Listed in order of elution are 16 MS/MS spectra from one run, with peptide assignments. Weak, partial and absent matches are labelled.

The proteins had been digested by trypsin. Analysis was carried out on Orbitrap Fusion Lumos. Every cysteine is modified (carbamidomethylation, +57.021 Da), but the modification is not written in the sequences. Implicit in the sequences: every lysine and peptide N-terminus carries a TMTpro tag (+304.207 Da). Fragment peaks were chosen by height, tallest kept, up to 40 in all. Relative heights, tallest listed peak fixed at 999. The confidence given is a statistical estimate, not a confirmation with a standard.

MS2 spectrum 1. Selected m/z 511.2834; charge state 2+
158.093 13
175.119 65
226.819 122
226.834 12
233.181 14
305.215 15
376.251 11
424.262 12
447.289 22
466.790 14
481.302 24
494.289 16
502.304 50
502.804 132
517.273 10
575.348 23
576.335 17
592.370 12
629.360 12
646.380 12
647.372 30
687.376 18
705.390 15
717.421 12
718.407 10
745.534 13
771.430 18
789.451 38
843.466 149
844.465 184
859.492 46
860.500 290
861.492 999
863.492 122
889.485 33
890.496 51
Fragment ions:
y1 +R 175.119
y5 517.273
b1 +A 376.251
b3 +EA 576.335
b4 +A 647.372
b5 +A 718.407
y1-NH3 158.093
b4-H2O 629.360
whole tag 305.215
Possible identities:
* AEAAAER [85%]
Elemental formula: C36[13C]7H73N11[15N]2O15 | Calculated mass: 1020.5525 Da | Cleavages seen: 6 of 6 | Neutral mass: 1020.552 Da

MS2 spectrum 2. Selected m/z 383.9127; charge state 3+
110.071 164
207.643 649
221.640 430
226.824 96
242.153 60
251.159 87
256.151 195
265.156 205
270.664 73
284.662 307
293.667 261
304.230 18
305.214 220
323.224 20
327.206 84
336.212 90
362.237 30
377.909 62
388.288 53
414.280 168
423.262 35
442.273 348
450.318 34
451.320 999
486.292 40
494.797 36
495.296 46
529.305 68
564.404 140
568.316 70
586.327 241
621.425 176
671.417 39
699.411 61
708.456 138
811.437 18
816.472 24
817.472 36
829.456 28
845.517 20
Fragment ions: none made
Possible identities: unidentified
Neutral mass: 1148.716 Da

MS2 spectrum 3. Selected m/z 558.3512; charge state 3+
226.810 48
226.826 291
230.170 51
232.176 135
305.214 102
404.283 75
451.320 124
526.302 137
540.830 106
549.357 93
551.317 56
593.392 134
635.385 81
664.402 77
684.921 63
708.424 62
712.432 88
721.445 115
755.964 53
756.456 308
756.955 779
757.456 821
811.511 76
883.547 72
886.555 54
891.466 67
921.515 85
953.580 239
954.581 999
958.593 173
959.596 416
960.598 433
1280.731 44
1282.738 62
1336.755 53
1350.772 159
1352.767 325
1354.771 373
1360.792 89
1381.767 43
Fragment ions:
y3 +KAA 593.392
y4 +D 708.424
y6 2+ +KE 635.385
b1 +V 404.283
b4 2+ +KED 540.830
whole tag 305.214
Possible identities:
* VKEDKAA [60%]
Neutral mass: 1672.032 Da

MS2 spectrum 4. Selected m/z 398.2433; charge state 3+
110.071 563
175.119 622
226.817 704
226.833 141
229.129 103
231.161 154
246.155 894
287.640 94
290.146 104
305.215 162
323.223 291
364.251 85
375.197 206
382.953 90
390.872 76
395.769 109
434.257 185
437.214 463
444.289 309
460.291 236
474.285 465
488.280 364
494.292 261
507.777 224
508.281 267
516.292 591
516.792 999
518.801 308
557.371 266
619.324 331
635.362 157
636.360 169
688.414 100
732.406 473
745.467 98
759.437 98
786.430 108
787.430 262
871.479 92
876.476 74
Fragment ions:
y1 +R 175.119
y2 +A 246.155
y3 +E 375.197
y4 +L 488.280
y5 +M 619.324
y6 +L 732.406
b1 2+ +R 231.161
b5 2+ 474.285
y2-NH3 229.129
b2-NH3 557.371
b3-NH3 688.414
whole tag 305.215
Possible identities:
* RLMLEAR [98%]
Elemental formula: C45[13C]7H94N14[15N]2O13S | Calculated mass: 1191.7083 Da | Cleavages seen: 6 of 6 | Neutral mass: 1191.708 Da

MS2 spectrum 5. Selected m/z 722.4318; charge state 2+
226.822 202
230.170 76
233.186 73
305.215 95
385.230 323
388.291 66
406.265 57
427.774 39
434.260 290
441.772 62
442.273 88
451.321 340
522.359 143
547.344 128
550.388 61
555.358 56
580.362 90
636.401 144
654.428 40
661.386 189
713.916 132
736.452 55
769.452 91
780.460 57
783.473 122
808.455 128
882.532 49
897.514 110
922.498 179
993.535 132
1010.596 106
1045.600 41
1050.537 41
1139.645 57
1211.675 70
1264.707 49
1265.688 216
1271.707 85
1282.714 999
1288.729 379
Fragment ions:
y1 +K 451.321
y2 +A 522.359
y3 +N 636.401
y4 +F 783.473
y5 +N 897.514
y6 +L 1010.596
b1 +E 434.260
b2 +L 547.344
b3 +N 661.386
b4 +F 808.455
b5 +N 922.498
b6 +A 993.535
a1 406.265
a4 780.460
p-NH3 2+ 713.916
whole tag 305.215
Possible identities:
* ELNFNAK [90%]
Elemental formula: C53[13C]14H108N12[15N]4O18 | Calculated mass: 1442.8379 Da | Cleavages seen: 6 of 6 | Neutral mass: 1442.849 Da
Likely also present: HLVDLYQQQGVEK, charge 3, m/z 722.41; its peaks: b2 555.358, y2 580.362, b3 654.428, y4 736.452, b4 769.452, b6 1045.600

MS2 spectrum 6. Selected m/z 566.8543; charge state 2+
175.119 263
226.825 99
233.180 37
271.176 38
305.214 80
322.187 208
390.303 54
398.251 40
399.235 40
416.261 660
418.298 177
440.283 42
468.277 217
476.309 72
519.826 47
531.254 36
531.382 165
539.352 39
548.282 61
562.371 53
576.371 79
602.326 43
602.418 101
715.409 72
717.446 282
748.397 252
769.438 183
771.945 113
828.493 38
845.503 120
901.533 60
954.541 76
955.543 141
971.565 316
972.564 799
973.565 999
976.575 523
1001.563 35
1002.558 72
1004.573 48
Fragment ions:
y1 +R 175.119
y3 +QL 416.261
y5 +AD 602.326
y6 +I 715.409
b1 +L 418.298
b2 +I 531.382
b3 +A 602.418
b4 +D 717.446
b5 +Q 845.503
y2-NH3 271.176
y3-H2O 398.251
y3-NH3 399.235
a1 390.303
whole tag 305.214
Possible identities:
* LIADQLR [90%]
Elemental formula: C44[13C]7H90N12[15N]2O14 | Calculated mass: 1131.6936 Da | Cleavages seen: 6 of 6 | Neutral mass: 1131.694 Da

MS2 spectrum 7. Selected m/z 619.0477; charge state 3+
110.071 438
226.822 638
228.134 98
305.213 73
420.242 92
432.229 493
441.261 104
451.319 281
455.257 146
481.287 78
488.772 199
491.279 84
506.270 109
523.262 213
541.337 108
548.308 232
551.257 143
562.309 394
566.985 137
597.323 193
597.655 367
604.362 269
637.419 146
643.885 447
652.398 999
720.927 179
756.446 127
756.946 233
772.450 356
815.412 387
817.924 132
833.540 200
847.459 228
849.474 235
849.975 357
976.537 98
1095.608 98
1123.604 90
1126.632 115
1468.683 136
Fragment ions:
y1 +K 451.319
y3 +SV 637.419
y5 +PV 833.540
b3 +EAV 604.362
b5 +PA 772.450
b6 2+ +H 455.257
Imm-H 110.071
whole tag 305.213
Possible identities:
* EAVPAHLPVSVK [80%]
Neutral mass: 1854.121 Da

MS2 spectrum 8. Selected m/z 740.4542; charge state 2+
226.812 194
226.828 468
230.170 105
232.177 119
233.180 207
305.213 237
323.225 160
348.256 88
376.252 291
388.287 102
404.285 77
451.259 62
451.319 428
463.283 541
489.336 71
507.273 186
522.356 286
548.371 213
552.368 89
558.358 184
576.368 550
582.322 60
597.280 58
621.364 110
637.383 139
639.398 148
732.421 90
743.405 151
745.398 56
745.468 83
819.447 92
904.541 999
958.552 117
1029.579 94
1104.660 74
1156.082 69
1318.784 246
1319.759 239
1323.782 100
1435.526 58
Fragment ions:
y1 +K 451.319
y2 +A 522.356
y3 +D 637.383
y6 +PGI 904.541
y8 +SI 1104.660
b1 +A 376.252
b2 +S 463.283
b3 +I 576.368
b7 958.552
b8 +A 1029.579
b3-H2O 558.358
a1 348.256
a3 548.371
whole tag 305.213
Possible identities:
* ASIPGIDAK [90%]
Elemental formula: C54[13C]14H116N12[15N]4O19 | Calculated mass: 1478.8954 Da | Cleavages seen: 6 of 8 | Neutral mass: 1478.894 Da

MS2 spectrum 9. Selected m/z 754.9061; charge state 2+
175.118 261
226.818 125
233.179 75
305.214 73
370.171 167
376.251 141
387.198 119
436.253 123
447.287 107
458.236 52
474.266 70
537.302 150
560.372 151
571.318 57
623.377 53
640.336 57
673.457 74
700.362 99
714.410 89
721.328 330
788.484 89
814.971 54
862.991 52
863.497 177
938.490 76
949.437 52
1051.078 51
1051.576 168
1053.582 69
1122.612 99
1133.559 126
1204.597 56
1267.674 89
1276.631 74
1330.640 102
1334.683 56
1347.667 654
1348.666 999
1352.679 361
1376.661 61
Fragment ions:
y1 +R 175.118
y7 949.437
y9 +AL 1133.559
b1 +A 376.251
b2 +A 447.287
b3 +L 560.372
b9 1334.683
whole tag 305.214
Possible identities:
* AALMLMFDHR [45%]
Neutral mass: 1507.798 Da

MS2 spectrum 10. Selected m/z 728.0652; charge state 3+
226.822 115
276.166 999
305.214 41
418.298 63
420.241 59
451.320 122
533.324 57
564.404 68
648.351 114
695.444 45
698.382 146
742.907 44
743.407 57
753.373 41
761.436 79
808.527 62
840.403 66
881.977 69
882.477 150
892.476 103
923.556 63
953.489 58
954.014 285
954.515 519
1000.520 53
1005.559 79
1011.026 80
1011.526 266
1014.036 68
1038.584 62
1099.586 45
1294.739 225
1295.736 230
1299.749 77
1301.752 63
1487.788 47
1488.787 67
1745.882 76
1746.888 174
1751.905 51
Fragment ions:
y2 +TR 276.166
y6 698.382
y15 2+ 881.977
b1 +D 420.241
b4 +FGE 753.373
b5 +S 840.403
b6 +L 953.489
b10 2+ 742.907
b14 2+ 954.014
y8-NH3 1000.520
y9-NH3 1099.586
whole tag 305.214
b10 2+ M+1 743.407
b14 2+ M+1 954.515
Possible identities:
* DFGESLLVYRPPIDTR [90%]
Elemental formula: C93[13C]7H157N23[15N]2O29 | Calculated mass: 2181.1755 Da | Cleavages seen: 6 of 15 | Neutral mass: 2181.174 Da

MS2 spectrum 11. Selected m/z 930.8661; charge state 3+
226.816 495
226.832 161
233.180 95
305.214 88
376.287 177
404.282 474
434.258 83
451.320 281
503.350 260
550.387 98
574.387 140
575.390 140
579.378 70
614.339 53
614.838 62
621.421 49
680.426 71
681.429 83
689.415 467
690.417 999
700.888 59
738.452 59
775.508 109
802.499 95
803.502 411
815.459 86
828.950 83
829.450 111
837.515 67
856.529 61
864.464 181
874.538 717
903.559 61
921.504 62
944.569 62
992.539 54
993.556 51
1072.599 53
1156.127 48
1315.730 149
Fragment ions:
y1 +K 451.320
y2 +V 550.387
y3 +A 621.421
b1 +E 434.258
b6 993.556
b13 2+ 992.539
whole tag 305.214
Possible identities:
* ELFAEVDKGSVAEWAVK [70%]
Neutral mass: 2789.576 Da
Likely also present: GPDGALGGANLGTSDLLYMTGAK, charge 3, m/z 929.83; its peaks: y3 579.378, y4 680.426, b6 815.459, y9 1315.730

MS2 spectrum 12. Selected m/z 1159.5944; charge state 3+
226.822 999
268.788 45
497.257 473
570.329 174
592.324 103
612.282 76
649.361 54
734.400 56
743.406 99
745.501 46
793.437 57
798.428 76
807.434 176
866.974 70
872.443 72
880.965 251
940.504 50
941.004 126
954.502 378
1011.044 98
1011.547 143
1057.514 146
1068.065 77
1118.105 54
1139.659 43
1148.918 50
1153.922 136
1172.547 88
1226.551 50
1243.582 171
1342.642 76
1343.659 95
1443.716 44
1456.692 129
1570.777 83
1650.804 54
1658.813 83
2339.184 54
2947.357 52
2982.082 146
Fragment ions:
y4 497.257
y5 +D 612.282
y7 +FL 872.443
y9 +NA 1057.514
y10 +D 1172.547
y11 +A 1243.582
y12 +V 1342.642
y13 +N 1456.692
b3 +TAD 592.324
b5 +KD 1139.659
b5 2+ 570.329
b7 2+ +SA 649.361
b9 2+ +TS 743.406
b10 2+ +Q 807.434
b11 2+ +F 880.965
b12 2+ +F 954.502
b13 2+ +I 1011.044
b14 2+ +N 1068.065
y11-NH3 1226.551
b9-H2O 2+ 734.400
b10-H2O 2+ 798.428
p-NH3 3+ 1153.922
b13 2+ M+1 1011.547
Possible identities:
* TADKDSATSQFFINVADNAFLDHGQR [99%]
Elemental formula: C140[13C]14H236N38[15N]4O49 | Calculated mass: 3475.7617 Da | Cleavages seen: 15 of 25 | Neutral mass: 3475.761 Da

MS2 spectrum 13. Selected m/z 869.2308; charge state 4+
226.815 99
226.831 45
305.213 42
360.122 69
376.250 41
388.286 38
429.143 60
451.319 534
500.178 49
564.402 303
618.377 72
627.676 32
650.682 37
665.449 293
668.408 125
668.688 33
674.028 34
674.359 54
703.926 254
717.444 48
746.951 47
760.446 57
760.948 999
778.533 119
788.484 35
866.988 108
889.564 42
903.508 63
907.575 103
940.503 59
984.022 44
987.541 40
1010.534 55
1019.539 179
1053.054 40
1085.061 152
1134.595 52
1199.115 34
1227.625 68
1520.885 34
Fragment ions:
y1 +K 451.319
y2 +L 564.402
y3 +T 665.449
y4 +L 778.533
y5 +E 907.575
b1 +A 376.250
b3 +LE 618.377
b4 +V 717.444
b5 +A 788.484
b6 +D 903.508
b7 2+ +K 668.408
b8 2+ +A 703.926
b9 +N 1520.885
b9 2+ 760.948
b11 2+ +PD 866.988
b12 2+ +M[Oxidation] 940.503
b13 2+ +S 984.022
b14 2+ +A 1019.539
b15 2+ +M 1085.061
b16 2+ +V 1134.595
b17 2+ +E 1199.115
b18 2+ +G 1227.625
y5-H2O 889.564
b14-H2O 2+ 1010.534
int. PDM[Oxidation] 360.122
whole tag 305.213
Possible identities:
* ALEVADKANPDM[Oxidation]SAMVEGIELTLK [95%]
Elemental formula: C133[13C]21H260N30[15N]6O48S2 | Calculated mass: 3472.8979 Da | Cleavages seen: 21 of 23 | Neutral mass: 3472.894 Da

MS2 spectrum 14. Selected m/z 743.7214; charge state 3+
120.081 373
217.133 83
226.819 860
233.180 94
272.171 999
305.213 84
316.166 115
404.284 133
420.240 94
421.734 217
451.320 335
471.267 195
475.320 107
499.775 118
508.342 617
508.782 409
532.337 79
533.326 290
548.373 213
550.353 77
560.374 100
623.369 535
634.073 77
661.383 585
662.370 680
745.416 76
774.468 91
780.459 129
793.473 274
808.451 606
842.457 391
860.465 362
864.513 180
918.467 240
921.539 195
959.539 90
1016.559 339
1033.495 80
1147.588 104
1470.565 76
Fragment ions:
y2 +PR 272.171
y8 918.467
y9 +D 1033.495
b1 +D 420.240
b2 +I 533.326
b3 +Q 661.383
b4 +F 808.451
b5 +I 921.539
a4 780.459
Imm-F 120.081
whole tag 305.213
Possible identities:
* DIQFIFQDPYASLDPR [98%]
Elemental formula: C97[13C]7H154N22[15N]2O30 | Calculated mass: 2228.1438 Da | Cleavages seen: 8 of 15 | Neutral mass: 2228.142 Da

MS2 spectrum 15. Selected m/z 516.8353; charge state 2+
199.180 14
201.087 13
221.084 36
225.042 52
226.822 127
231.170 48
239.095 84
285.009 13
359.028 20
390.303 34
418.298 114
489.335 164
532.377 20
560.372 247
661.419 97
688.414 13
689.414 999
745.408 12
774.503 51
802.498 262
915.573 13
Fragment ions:
y2 +LV 231.170
b1 +L 418.298
b2 +A 489.335
b3 +A 560.372
b4 +E 689.414
b5 +L 802.498
a1 390.303
a3 532.377
a4 661.419
a5 774.503
int. AE 201.087
Possible identities:
* LAAELLV [95%]
Elemental formula: C42[13C]7H86N8[15N]2O13 | Calculated mass: 1031.6551 Da | Cleavages seen: 5 of 6 | Neutral mass: 1031.656 Da

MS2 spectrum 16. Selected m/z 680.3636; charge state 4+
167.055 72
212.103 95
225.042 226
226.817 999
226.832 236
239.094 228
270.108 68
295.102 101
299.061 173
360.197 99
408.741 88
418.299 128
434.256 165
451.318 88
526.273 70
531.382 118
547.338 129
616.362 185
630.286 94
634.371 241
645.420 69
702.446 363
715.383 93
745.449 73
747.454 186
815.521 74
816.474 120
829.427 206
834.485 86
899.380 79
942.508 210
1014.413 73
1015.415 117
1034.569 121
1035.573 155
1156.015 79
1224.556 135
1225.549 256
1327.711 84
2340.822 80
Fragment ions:
y3 +QGR 360.197
y6 +NQI 715.383
y7 +N 829.427
y8 +I 942.508
b1 +E 434.256
b2 +I 547.338
b3 +S 634.371
b4 +L 747.454
b5 +S 834.485
b7 +EA 1034.569
b3-H2O 616.362
b5-H2O 816.474
int. PNFAEA 630.286
b7 M+1 1035.573
Possible identities:
* EISLSEAPNFAEAIINNQIQGR [90%]
Elemental formula: C112[13C]7H193N31[15N]2O39 | Calculated mass: 2717.4309 Da | Cleavages seen: 10 of 21 | Neutral mass: 2717.425 Da
Likely also present: LLNGIPIDEEDFFGR, charge 3, m/z 680.36; its peaks: y4 526.273, b2 531.382, b3 645.420, b4 702.446, y7 899.380, y8 1014.413, y10 1224.556